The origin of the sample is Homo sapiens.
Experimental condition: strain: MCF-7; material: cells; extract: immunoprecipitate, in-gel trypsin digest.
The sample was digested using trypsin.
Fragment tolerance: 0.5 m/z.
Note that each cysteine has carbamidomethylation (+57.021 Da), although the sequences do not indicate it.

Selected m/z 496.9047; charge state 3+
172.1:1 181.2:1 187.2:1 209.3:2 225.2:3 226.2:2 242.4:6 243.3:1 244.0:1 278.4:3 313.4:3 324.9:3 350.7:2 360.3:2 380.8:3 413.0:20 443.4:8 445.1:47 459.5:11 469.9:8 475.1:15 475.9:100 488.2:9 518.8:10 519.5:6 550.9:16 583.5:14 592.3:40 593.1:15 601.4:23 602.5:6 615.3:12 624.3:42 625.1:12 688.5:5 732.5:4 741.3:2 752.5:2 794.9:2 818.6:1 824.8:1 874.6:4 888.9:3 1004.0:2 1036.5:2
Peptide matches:
* LKM(ox)PDMHVNM(diox)PK (confidence 75%)
* LKM(ox)PDM(diox)HVNMPK (confidence 10%)
Positional isomers that this scan does not fully resolve.
Source protein: Neuroblast differentiation-associated protein AHNAK (AHNAK, Q09666); Protein positions: 3281-3292; Organism: Homo sapiens; Neutral mass: 1487.692 Da
What each peak is, assuming the first: [(475.9, "b8-18^2+"), (445.1, "y7^2+"), (624.3, "y10^2+"), (601.4, "b5"), (550.9, "y9^2+"), (583.5, "b5-18"), (459.5, "y11^3+"), (602.5, "b5 isotope"), (242.4, "b2"), (688.5, "y11^2+"), (732.5, "b6"), (225.2, "b2-17")]